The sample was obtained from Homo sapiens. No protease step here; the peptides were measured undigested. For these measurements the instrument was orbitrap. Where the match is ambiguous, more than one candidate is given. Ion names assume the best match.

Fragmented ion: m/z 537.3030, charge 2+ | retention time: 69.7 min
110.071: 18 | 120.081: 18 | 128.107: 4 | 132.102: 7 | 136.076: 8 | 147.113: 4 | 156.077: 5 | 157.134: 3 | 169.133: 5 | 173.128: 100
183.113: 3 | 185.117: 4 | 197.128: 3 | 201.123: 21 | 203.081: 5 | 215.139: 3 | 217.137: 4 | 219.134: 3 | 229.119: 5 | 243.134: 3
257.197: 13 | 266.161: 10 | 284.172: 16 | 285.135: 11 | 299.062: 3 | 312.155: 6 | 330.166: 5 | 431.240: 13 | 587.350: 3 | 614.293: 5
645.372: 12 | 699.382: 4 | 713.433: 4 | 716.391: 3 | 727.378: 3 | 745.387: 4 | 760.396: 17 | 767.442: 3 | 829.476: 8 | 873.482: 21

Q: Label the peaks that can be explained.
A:
mz,ion
147.113,y1 +K
284.172,y2 +H
431.240,y3 +F
645.372,y5 +TI
760.396,y6 +D
873.482,y7 +L
201.123,b2 +SI
266.161,y2-H2O
183.113,b2-H2O
173.128,a2
197.128,int. TI-H2O
215.139,int. TI
229.119,int. LD
285.135,int. FH
312.155,int. LDT-H2O
330.166,int. LDT
110.071,Imm-H
120.081,Imm-F

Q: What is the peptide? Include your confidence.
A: SILDTIFHK [near certain]

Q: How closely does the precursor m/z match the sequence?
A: Calculation gives m/z 537.3031, hence an error of -0.2 ppm.

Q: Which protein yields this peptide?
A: Chemokine XC receptor 1 (XCR1, P46094), residues 161 to 169.

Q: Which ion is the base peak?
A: The ion at m/z 173.128 is a2, corresponding to the first 2 residues (SI), charge 1+, minus CO.

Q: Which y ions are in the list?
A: y1, y2, y3, y5, y6 and y7.